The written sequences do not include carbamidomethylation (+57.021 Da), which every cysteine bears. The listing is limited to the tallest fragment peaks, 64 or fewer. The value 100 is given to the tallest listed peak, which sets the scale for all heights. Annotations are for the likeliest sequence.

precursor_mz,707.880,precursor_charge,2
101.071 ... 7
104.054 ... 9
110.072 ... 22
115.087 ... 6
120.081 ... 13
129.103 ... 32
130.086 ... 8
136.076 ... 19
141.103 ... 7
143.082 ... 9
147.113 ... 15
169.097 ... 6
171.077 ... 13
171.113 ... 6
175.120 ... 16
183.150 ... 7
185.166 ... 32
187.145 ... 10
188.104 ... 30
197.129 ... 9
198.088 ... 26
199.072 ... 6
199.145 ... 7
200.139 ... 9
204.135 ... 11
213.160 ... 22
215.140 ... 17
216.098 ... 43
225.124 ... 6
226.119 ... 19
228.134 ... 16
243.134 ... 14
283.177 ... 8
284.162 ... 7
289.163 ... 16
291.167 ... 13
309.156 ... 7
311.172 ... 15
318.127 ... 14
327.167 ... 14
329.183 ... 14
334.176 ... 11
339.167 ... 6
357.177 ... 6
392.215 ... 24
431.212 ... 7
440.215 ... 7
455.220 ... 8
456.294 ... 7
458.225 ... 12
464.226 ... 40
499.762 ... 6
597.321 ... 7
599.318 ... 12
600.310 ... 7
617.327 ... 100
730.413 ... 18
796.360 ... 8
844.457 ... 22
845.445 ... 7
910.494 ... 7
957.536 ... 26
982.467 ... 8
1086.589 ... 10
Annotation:
y6+	617.327
b2+	216.098
y1-H2O+	129.103
a2+	188.104
b2-H2O+	198.088
y9+	957.536
y4+	392.215
y8+	844.457
internal-PQ	226.119
y7+	730.413
internal-TL	215.140
internal-LN	228.134
b3-H2O+	311.172
y1+	147.113
internal-PQT	327.167
internal-LE	243.134
b3+	329.183
y3+	291.167
y6-H2O+	599.318
b4+	458.225
y2+	204.135
internal-TL-CO	187.145
y10+	1086.589
internal-LN-CO	200.139
internal-TL-H2O	197.129
y1-NH3+	130.086
internal-PQT-H2O	309.156
immonium Q	101.071
b4-H2O+	440.215
internal-ELN	357.177
internal-LE-H2O	225.124
internal-ELN-H2O	339.167
b2-NH3+	199.072
Possible sequences:
#1 NTLELNLPQTSGK - 0.99
PTMs: none | Residues whose order the peaks leave open: N1-T2, P8-Q9

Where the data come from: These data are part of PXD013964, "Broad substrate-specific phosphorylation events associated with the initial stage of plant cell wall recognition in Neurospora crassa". Species of origin: Neurospora crassa. The sample: strain: FGSC 2489; genotype: wild type; medium: Vogel's salts, pre-grown on 2% sucrose; treatment: cellobiose; dose: 0.5%; time: 2 minute. Proteins were digested with trypsin. These spectra were measured on Q Exactive.